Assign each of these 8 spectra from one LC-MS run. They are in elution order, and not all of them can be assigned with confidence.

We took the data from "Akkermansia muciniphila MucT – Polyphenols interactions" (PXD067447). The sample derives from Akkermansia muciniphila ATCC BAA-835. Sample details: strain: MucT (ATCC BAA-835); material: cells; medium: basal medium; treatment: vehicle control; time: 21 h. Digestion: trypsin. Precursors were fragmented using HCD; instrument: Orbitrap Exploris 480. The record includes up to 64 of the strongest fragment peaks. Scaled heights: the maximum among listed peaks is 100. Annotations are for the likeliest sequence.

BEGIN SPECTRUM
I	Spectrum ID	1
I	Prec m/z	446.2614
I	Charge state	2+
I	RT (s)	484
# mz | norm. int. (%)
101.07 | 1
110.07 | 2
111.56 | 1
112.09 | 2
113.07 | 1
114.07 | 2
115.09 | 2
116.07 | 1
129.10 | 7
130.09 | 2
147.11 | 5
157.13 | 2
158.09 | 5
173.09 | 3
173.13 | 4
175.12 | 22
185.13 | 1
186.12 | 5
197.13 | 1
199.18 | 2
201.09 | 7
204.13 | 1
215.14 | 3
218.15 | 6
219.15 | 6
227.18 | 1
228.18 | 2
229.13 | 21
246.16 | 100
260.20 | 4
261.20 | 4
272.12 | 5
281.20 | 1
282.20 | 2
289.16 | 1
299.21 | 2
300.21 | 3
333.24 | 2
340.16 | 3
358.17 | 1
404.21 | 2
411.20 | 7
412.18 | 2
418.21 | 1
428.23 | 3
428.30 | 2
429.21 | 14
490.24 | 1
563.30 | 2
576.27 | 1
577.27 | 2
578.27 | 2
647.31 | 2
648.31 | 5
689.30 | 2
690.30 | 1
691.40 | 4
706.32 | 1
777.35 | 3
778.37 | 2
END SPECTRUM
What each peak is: y1 +K 147.11 | y2 +L 260.20 | y5 +SSE 563.30 | y6 +K 691.40 | y1-H2O 129.10 | y1-NH3 130.09 | a2 173.13
Peptide: SIKSSELK [very low, 30%] / SLKSSELK [very low, 30%]
I/L variants: identical fragment masses.

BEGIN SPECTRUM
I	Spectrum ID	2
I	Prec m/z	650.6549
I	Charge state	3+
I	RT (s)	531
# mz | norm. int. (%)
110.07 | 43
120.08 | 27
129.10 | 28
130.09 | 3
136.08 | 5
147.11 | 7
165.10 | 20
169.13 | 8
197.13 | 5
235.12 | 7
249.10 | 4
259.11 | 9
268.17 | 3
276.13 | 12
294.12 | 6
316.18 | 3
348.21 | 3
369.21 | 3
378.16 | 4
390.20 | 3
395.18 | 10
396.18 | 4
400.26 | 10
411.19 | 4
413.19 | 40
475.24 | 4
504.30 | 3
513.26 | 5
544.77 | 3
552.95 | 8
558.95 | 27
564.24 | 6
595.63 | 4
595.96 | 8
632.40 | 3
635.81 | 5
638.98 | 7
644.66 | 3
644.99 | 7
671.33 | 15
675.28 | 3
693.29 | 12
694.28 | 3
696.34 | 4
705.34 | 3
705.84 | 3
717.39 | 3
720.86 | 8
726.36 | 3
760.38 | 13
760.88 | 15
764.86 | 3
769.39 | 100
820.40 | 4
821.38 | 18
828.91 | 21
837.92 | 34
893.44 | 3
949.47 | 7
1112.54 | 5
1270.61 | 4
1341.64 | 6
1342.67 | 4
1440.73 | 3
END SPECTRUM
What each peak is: nothing assigned
Peptide: no peptide assigned

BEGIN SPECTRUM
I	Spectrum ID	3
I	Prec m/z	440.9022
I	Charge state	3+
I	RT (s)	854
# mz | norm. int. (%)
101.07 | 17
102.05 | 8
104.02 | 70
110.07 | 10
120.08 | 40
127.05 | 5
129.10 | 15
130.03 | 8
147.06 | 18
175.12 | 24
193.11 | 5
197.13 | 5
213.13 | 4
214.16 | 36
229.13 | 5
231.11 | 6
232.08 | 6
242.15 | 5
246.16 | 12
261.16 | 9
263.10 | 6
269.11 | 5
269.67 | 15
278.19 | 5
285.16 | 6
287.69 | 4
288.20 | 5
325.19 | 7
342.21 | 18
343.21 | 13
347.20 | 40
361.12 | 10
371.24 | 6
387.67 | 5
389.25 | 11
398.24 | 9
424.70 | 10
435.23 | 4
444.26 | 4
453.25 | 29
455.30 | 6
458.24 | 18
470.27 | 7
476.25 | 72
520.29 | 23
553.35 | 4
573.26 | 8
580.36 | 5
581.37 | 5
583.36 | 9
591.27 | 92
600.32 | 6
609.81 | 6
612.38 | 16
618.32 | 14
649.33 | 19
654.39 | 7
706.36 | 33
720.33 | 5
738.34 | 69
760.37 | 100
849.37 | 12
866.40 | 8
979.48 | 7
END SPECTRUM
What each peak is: nothing assigned
Peptide: not identified

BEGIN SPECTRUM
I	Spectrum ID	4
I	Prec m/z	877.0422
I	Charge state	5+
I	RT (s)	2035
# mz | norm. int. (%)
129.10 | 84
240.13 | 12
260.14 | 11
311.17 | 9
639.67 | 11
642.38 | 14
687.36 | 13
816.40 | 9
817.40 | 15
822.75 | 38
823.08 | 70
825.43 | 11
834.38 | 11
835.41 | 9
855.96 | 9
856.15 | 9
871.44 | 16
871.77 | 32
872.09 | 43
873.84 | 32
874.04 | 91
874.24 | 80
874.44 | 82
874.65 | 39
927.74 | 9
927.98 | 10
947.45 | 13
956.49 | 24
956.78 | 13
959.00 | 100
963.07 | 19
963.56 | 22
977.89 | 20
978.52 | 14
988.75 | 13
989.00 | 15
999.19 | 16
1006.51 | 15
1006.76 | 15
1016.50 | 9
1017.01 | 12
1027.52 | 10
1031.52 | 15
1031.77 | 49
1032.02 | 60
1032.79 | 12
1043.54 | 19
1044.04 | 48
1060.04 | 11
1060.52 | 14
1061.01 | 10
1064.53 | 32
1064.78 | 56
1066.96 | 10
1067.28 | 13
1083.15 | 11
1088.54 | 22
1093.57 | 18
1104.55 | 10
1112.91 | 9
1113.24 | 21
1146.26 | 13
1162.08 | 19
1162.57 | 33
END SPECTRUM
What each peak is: nothing assigned
Peptide: no reliable match

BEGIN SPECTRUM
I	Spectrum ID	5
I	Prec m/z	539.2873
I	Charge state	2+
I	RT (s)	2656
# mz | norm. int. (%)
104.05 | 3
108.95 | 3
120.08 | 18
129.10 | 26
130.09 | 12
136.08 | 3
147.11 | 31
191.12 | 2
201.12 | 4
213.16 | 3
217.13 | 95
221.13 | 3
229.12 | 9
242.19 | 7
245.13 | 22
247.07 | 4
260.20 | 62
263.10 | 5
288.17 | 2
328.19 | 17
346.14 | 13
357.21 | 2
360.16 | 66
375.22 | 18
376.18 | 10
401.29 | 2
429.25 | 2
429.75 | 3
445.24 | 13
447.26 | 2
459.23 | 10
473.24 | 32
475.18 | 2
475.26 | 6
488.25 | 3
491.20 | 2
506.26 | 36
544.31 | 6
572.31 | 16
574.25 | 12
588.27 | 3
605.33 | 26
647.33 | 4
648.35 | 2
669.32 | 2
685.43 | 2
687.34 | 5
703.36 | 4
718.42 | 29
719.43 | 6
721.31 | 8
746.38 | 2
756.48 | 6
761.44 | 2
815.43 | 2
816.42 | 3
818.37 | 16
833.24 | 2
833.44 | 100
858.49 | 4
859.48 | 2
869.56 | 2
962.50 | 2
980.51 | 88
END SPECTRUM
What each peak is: nothing assigned
Peptide: no confident match

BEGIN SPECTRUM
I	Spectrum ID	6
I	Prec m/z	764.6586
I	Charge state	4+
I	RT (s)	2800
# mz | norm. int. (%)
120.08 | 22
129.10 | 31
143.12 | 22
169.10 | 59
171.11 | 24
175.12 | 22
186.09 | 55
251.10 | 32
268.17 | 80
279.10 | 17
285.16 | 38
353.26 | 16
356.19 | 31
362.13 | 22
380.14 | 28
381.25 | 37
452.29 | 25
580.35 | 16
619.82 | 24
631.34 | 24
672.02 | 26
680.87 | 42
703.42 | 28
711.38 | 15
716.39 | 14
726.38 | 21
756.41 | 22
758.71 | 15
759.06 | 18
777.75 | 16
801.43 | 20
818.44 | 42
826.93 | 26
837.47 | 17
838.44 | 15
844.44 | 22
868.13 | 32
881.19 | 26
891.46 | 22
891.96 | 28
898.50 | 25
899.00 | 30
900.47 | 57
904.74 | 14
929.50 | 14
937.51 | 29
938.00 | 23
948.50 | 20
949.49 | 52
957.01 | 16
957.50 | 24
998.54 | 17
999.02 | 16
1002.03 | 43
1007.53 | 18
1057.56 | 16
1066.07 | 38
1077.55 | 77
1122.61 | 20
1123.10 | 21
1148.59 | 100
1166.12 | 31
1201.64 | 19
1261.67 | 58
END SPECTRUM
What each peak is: nothing assigned
Peptide: unidentified

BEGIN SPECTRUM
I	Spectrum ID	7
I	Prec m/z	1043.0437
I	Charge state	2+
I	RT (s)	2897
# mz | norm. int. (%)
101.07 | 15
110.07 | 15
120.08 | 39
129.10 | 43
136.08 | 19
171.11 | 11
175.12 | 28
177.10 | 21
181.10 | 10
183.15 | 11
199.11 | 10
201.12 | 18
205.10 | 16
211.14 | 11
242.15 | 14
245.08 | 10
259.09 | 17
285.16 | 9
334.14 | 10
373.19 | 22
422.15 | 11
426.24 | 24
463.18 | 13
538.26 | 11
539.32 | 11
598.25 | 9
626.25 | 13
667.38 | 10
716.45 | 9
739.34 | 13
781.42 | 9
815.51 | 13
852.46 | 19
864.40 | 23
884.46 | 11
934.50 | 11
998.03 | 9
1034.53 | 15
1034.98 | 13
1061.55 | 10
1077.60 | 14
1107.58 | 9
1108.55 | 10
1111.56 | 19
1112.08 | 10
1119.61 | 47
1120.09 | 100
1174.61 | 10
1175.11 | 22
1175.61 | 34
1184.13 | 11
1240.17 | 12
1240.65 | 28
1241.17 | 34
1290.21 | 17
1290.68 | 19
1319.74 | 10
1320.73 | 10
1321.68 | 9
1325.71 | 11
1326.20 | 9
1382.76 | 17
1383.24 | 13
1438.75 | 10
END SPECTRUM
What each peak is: nothing assigned
Peptide: unassigned

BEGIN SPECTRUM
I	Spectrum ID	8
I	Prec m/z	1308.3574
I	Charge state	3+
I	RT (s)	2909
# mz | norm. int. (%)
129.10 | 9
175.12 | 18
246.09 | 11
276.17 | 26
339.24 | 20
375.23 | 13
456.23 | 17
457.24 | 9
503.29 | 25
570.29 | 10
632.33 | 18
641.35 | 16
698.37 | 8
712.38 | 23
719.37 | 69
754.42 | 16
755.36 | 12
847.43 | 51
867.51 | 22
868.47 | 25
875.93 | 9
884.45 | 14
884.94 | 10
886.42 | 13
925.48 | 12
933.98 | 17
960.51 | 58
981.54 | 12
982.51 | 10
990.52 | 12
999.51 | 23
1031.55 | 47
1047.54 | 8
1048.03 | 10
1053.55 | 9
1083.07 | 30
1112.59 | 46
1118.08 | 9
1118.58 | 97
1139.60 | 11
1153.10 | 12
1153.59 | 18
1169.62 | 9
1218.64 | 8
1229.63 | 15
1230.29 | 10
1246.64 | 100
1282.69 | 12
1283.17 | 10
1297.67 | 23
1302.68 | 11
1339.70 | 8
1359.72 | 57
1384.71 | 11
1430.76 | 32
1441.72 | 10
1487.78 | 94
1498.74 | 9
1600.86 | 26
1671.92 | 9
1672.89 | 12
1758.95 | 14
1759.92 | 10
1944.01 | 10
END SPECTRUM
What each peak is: y1 +R 175.12 | y22++ 1302.68 | y32++ 1758.95 | b27++ 1384.71
Peptide: VLHGDSDGLGGLVVDRYADVLSLEVSTLAVWQRLNR [very low, 25%] / QIISEIEK(ac)LDLYLGADRRTIMPEDVEHMVPLTR [very low, 25%]
Another sequence also explains some of the peaks.